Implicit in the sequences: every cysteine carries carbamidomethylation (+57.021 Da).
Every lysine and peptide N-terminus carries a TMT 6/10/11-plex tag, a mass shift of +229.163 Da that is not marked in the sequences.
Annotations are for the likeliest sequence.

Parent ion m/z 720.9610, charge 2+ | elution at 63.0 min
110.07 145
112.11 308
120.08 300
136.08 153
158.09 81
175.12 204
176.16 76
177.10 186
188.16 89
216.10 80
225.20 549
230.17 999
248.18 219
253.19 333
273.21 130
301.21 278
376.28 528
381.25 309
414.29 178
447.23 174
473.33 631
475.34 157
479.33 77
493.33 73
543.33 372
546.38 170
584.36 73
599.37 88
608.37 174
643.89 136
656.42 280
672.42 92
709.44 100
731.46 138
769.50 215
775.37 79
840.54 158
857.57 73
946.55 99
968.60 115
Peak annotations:
tag ion 230.17
y2 473.33
y1 376.28
b3 543.33
b4 656.42
b1 301.21
b5 769.50
b2 414.29
b6 840.54
a1 273.21
b7 968.60
y4 672.42
y3-17 584.36
First choice: ALELLAQPK (very strong, 99%)
Modified residues: only the fixed ones | Chemical formula: C61[13C]8H119N13[15N]2O17 | Calculated monoisotopic mass: 1439.9117 Da | Precursor mass error: -3.0 ppm | Matched intensity: 47% | Bond coverage: 8 of 8 | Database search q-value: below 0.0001 | From protein: DNA topoisomerase 1 (topA, P34185) | Location: 771-779 | Organism: Synechococcus elongatus

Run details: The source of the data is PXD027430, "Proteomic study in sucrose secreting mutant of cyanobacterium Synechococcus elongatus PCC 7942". The biological source of the sample is Synechococcus elongatus PCC 7942 = FACHB-805. Conditions of this sample: strain: PCC 7942. Digestion: trypsin. Acquisition was done on Q Exactive HF.